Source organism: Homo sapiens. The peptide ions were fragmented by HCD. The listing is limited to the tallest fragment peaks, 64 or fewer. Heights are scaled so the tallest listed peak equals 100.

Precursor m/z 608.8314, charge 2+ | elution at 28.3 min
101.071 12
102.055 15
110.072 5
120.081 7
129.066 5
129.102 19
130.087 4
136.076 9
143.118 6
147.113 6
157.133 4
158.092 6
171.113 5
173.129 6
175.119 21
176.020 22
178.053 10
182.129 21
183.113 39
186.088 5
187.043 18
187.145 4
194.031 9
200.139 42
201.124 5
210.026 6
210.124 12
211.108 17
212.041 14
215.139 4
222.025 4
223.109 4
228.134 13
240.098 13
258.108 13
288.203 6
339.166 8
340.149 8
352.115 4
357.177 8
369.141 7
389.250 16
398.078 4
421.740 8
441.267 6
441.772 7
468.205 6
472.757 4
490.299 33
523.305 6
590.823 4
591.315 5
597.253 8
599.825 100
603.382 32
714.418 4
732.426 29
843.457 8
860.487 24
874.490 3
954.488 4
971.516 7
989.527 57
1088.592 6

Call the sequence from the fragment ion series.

Precursor at m/z 608.8314 and 2+, hence neutral mass 1215.648 Da.

Start at 19.018 (water plus a proton) and follow the y series from the C-terminus:
y1 175.119: +156.101 = R
y2 288.203: +113.084 = L/I
y3 389.250: +101.047 = T
y4 490.299: +101.049 = T
y5 603.382: +113.083 = L/I
y6 732.426: +129.044 = E
y7 860.487: +128.061 = Q
y8 989.527: +129.040 = E
y9 1088.592: +99.065 = V
The last y ion falls 128.06 short of MH+, which corresponds to Q

Series: b; read from: N-terminus; start: a proton (1.007):
b2 228.134: +227.127 = possibly A + R, or L/I + N, or Q + V
b3 357.177: +129.043 = E

For the matched peptide, QVEQELTTLR, the calculated mass is 1215.646 Da. The steps do not tell L from I, so the letters chosen there are not shown by the ladders.

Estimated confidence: 99%
Annotation:
599.825: precursor-H2O^2
989.527: y8
200.139: a2
490.299: y4
603.382: y5
732.426: y6
860.487: y7
175.119: y1
211.108: b2-NH3
389.250: y3
102.055: imm E
228.134: b2
240.098: EQ-H2O internal
258.108: EQ internal
210.124: b2-H2O
101.071: a1
340.149: b3-NH3
339.166: b3-H2O
357.177: b3
843.457: y7-NH3
597.253: b5-NH3
421.740: y7-H2O^2
971.516: y8-H2O
288.203: y2
1088.592: y9
158.092: y1-NH3
468.205: b4-NH3
215.139: LT internal
187.145: LT-CO internal
714.418: y6-H2O